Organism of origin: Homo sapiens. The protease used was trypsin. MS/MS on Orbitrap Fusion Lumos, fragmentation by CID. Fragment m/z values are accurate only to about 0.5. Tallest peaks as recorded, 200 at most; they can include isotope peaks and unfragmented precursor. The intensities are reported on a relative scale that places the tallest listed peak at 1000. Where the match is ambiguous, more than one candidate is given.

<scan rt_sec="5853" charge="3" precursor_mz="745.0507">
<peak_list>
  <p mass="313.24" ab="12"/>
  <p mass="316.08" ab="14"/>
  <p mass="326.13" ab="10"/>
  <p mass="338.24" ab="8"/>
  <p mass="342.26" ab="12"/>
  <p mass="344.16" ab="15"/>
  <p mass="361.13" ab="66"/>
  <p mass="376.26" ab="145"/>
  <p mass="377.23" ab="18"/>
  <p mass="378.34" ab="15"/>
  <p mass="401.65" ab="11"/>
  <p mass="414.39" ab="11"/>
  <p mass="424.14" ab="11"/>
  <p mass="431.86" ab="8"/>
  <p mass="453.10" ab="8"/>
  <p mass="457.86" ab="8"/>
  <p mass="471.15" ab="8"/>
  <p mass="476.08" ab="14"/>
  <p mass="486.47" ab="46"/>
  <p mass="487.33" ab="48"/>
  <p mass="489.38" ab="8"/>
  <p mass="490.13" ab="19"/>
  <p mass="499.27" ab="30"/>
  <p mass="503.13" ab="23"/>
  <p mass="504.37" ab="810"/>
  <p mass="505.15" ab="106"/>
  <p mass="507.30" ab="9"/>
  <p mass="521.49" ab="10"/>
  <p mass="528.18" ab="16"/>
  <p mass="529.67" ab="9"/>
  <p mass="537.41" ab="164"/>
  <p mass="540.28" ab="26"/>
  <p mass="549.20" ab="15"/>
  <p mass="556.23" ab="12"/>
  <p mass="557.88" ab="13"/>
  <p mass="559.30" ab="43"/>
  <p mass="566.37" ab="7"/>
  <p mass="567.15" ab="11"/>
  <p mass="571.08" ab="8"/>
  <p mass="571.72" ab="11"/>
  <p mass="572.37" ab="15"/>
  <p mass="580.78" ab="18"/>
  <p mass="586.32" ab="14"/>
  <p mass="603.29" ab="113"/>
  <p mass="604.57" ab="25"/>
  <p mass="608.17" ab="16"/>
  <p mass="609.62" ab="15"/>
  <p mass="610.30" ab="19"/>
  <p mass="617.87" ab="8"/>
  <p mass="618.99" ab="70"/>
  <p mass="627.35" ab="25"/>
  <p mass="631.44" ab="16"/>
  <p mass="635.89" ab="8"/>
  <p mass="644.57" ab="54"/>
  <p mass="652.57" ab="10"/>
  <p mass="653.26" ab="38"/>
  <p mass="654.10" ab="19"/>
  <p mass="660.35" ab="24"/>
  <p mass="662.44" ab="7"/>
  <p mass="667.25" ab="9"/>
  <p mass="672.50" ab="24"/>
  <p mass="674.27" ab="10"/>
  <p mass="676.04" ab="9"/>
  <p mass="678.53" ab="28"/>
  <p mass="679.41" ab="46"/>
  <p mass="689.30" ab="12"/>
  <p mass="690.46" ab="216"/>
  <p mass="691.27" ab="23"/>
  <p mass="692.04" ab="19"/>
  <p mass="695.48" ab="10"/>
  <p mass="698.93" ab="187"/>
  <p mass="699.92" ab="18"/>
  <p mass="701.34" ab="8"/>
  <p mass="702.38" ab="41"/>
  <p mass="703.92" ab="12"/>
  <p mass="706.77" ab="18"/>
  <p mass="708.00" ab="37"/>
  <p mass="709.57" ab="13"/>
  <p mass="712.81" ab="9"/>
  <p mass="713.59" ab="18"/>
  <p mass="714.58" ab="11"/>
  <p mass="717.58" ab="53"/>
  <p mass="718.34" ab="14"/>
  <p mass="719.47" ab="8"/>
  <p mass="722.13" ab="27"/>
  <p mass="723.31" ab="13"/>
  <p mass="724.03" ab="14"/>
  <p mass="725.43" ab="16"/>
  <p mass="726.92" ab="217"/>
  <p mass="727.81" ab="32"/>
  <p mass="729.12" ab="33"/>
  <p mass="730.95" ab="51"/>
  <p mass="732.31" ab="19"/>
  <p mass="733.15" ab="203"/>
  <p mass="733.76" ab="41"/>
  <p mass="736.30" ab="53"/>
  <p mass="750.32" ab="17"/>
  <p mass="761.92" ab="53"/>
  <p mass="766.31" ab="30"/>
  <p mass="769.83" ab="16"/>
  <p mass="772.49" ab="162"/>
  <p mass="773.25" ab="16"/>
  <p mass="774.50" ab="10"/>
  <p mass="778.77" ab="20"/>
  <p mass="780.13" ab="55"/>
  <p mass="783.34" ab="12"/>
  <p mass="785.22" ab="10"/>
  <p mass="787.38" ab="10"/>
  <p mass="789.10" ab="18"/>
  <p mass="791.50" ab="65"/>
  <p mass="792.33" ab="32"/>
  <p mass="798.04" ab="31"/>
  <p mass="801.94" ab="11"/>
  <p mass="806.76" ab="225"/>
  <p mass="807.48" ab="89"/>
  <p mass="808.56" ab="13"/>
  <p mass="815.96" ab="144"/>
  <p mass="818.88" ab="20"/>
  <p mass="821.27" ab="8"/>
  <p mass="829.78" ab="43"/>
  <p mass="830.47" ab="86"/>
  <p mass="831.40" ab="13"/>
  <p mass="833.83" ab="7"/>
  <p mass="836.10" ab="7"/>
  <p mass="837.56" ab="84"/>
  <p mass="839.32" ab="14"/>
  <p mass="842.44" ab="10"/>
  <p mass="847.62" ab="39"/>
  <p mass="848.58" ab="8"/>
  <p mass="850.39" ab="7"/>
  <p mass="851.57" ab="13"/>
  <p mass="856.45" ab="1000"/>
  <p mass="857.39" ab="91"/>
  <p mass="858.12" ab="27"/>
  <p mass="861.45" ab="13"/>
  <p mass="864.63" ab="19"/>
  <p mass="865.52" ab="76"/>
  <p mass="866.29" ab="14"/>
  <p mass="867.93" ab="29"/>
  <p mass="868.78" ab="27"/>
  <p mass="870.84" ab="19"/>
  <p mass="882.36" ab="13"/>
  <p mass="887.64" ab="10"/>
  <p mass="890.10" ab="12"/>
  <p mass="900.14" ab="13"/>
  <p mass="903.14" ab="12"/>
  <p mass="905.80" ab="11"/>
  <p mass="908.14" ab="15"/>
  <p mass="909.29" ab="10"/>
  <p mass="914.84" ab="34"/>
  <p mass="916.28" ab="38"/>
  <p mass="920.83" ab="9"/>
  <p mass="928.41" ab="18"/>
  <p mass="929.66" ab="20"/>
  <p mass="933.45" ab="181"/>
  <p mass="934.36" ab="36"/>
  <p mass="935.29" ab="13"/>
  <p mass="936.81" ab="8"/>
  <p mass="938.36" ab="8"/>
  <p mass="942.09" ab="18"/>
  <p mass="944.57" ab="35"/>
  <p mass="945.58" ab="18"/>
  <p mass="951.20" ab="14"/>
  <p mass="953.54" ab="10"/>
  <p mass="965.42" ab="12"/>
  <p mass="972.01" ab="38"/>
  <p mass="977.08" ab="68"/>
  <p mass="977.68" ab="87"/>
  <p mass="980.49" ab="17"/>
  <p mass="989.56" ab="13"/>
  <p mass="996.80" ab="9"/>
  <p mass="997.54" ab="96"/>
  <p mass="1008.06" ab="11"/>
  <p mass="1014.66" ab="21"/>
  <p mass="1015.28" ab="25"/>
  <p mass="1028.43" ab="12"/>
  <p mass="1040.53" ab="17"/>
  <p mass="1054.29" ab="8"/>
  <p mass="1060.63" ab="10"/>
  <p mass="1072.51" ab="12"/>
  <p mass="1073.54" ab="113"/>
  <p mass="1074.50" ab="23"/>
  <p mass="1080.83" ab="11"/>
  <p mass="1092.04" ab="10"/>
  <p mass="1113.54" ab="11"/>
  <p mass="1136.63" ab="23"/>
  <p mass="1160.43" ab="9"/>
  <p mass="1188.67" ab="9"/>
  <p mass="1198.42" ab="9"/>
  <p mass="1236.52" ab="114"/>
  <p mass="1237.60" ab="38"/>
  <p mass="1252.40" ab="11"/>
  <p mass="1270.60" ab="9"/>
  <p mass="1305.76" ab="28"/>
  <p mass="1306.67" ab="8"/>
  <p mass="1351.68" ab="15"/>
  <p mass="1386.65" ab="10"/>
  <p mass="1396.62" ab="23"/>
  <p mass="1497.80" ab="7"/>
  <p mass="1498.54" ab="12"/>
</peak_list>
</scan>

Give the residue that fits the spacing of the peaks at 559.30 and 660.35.
The distance between the peaks is 101.05, which fits the residue mass of threonine (T), 101.05.

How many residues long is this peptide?
15 residues in total.

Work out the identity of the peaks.
361.13,b1
376.26,y1
377.23,y1 iso1
487.33,y2-NH3
499.27,y6++
504.37,y2
537.41,b8++
559.30,b3
603.29,y3
618.99,b9++
660.35,b4
672.50,y4-H2O
690.46,y4
691.27,y4 iso1
698.93,b10++
702.38,y9++
772.49,b11++
806.76,b12-H2O++
815.96,b12++
830.47,b6
831.40,b6 iso1
837.56,y5
856.45,b13-H2O++
865.52,b13++
944.57,b7
945.58,b7 iso1
997.54,y6
1073.54,b8
1074.50,b8 iso1
1236.52,b9
1237.60,b9 iso1
1396.62,b10

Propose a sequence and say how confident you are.
[+229.1629]-MPTTGINEYC[+57.0215]FSVQK[+229.1629]
P(correct): 99%